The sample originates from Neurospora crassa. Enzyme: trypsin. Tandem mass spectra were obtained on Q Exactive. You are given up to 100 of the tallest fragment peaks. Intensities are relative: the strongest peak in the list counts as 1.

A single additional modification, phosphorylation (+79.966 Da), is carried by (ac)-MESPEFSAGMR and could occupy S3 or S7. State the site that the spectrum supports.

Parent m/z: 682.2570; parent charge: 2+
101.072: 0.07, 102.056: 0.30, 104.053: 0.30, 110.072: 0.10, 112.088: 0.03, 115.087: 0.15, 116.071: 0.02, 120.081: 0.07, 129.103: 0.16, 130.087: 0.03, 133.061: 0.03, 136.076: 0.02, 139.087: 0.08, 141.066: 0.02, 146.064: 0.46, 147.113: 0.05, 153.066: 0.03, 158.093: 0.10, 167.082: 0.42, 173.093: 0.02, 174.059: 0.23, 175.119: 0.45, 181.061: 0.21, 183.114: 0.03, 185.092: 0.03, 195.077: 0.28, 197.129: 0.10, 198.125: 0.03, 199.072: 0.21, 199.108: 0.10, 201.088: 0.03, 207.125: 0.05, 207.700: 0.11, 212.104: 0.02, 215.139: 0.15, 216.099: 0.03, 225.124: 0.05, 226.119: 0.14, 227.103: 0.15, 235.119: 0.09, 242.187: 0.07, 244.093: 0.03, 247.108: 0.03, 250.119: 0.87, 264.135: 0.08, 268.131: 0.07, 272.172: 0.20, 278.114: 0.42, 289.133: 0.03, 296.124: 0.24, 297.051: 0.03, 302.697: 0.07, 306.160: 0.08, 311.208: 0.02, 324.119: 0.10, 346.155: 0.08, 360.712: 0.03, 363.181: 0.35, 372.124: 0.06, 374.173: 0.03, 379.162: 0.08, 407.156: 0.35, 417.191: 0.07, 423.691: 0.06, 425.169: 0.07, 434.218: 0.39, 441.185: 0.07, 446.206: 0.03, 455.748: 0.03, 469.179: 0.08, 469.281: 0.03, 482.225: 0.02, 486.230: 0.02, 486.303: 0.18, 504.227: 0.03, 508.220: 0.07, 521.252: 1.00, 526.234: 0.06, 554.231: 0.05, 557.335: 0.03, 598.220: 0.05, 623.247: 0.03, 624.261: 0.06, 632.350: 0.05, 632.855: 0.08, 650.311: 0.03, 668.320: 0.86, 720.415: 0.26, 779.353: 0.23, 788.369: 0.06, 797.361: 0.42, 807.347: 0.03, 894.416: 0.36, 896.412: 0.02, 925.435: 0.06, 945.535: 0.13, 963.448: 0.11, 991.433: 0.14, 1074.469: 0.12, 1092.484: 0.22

The modification must be on S3, not on S7, to fit y5 at 521.252, y6 at 668.320 and y7 at 797.361. The modification sits at S3, so the peptide is (ac)-MES(ph)PEFSAGMR.

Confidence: confident
Annotated peaks: y5 at 521.25; y6 at 668.32; a1 at 146.06; y1 at 175.12; y7 at 797.36; y4 at 434.22; y8 at 894.42; y3 at 363.18; imm. E at 102.06; imm. M at 104.05; y7-H2O at 779.35; b1 at 174.06; y10-H3PO4 at 1092.48; internal PE at 227.10; y1-NH3 at 158.09; internal PE-CO at 199.11; y2 at 306.16; y3-NH3 at 346.16; b4-H3PO4 at 469.18; y4-NH3 at 417.19; imm. F at 120.08; b3-H3PO4 at 372.12; b5-H3PO4 at 598.22; y2-NH3 at 289.13; imm. R-NH3 at 112.09; y5-NH3 at 504.23; y6-H2O at 650.31; internal ES(ph) at 297.05; internal PEF at 374.17; internal SAG at 216.10; y9-H3PO4(2+) at 482.23